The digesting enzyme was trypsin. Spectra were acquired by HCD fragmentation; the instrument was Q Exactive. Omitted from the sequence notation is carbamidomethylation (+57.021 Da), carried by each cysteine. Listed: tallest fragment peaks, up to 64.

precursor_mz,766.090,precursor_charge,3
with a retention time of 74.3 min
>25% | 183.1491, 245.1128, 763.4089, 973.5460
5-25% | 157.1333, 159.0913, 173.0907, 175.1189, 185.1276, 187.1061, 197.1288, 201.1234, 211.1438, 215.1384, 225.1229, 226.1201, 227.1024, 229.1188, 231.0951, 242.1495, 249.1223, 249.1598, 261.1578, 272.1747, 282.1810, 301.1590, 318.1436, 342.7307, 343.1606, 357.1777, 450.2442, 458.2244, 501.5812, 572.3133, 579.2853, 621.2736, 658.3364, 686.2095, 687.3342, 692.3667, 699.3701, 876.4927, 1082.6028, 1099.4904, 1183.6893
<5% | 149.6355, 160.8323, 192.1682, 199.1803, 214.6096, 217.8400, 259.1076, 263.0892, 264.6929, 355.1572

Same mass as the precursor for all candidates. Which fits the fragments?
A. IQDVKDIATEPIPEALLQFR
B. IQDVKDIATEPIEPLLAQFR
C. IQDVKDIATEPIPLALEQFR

C

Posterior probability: 99%
Fragment matches: internal-IA-CO 157.1333 | internal-AT 173.0907 | y1 175.1189 | internal-PI-CO 183.1491 | internal-IA 185.1276 | internal-DI-CO 201.1234 | internal-PI 211.1438 | b2-NH3 225.1229 | internal-EP 227.1024 | internal-DI 229.1188 | internal-TE 231.0951 | b2 242.1495 | internal-PLA 282.1810 | internal-QDV 343.1606 | b3 357.1777 | y3 450.2442 | internal-DVKD 458.2244 | y4 579.2853 | y5 692.3667 | b6 699.3701 | y6 763.4089 | y7 876.4927 | y8 973.5460 | y10 1183.6893